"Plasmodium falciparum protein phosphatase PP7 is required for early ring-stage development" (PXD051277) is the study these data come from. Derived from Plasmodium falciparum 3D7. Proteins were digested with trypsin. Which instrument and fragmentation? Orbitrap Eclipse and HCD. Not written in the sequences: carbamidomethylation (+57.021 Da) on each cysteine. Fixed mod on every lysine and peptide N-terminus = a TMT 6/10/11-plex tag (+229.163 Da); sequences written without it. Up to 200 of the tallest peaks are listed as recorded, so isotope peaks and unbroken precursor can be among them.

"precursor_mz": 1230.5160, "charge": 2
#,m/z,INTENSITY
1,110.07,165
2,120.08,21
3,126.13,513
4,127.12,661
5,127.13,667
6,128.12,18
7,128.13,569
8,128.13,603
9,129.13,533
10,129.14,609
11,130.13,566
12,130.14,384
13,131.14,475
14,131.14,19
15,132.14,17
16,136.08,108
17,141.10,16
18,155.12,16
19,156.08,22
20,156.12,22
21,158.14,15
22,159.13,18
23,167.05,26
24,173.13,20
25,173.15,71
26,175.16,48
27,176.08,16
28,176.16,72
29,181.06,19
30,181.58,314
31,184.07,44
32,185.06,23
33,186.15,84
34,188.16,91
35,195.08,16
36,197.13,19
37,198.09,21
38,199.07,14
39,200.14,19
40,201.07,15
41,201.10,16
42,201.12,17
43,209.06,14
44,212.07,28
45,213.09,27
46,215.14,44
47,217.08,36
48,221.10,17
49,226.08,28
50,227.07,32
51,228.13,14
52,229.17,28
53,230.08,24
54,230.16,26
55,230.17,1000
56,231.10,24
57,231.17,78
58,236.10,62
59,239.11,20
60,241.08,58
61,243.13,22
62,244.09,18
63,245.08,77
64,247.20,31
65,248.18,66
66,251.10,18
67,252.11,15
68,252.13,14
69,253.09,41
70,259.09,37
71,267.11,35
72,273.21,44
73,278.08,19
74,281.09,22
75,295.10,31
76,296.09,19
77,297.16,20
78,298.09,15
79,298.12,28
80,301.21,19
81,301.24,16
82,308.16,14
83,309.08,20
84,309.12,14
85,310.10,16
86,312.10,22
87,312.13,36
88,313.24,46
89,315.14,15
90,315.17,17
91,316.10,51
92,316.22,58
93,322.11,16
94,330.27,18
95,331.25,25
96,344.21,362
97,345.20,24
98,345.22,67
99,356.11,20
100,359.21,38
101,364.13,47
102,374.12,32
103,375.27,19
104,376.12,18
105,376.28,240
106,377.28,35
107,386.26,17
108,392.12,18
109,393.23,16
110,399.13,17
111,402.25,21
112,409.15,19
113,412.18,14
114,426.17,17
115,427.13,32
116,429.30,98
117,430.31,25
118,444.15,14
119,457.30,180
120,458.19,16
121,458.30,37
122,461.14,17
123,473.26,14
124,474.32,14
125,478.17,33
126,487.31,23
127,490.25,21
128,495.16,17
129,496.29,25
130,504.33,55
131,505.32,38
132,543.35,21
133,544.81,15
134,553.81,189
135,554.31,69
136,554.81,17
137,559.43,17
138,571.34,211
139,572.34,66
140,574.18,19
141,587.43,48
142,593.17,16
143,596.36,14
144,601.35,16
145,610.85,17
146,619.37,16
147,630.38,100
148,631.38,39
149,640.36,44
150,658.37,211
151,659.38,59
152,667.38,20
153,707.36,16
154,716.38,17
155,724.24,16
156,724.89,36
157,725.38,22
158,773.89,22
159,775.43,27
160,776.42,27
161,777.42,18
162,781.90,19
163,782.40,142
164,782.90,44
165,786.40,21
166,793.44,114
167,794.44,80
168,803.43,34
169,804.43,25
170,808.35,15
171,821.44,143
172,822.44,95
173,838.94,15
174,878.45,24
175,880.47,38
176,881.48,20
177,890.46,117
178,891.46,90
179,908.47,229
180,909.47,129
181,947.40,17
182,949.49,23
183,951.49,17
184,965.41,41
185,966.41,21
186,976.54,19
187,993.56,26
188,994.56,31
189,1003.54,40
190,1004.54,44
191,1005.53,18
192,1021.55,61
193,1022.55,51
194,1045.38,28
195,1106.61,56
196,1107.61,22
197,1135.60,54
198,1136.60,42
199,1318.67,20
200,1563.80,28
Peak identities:
reporter ion	126.13
reporter ion	127.12
reporter ion	127.13
reporter ion	128.12
reporter ion	128.13
reporter ion	128.13
reporter ion	129.13
reporter ion	129.14
reporter ion	130.13
reporter ion	130.14
reporter ion	131.14
reporter ion	131.14
reporter ion isotope	132.14
imm(Y)	136.08
intact tag	230.17
intact tag isotope	231.17
int. INS-H2O	297.16
int. INS	315.17
a1	316.22
b1	344.21
b1 isotope	345.22
int. DEE-H2O	356.11
int. DEE	374.12
int. MDE	376.12
a2	429.30
a2 isotope	430.31
b2	457.30
b2 isotope	458.30
a3	543.35
b3	571.34
b3 isotope	572.34
a4	630.38
a4 isotope	631.38
b4-H2O	640.36
b4	658.37
b4 isotope	659.38
a5	793.44
a5 isotope	794.44
b5-H2O	803.43
b5-H2O isotope	804.43
b5	821.44
b5 isotope	822.44
a6	880.47
a6 isotope	881.48
b6-H2O	890.46
b6-H2O isotope	891.46
b6	908.47
b6 isotope	909.47
a7	993.56
a7 isotope	994.56
b7-H2O	1003.54
b7-H2O isotope	1004.54
b7	1021.55
b7 isotope	1022.55
b8	1135.60
b8 isotope	1136.60
b10-H3PO4	1318.67
Likeliest peptide: NINSYSINS[Phospho]NQS[Phospho]MDEELL
Chance of being right: 99%
Calculated mass: 2459.0168 Da | Bonds covered: 8 of 17 | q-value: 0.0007 | Protein: Coatomer subunit beta' (PF3D7_0905900, Q8I390) | Residues whose order the peaks leave open: S9-L18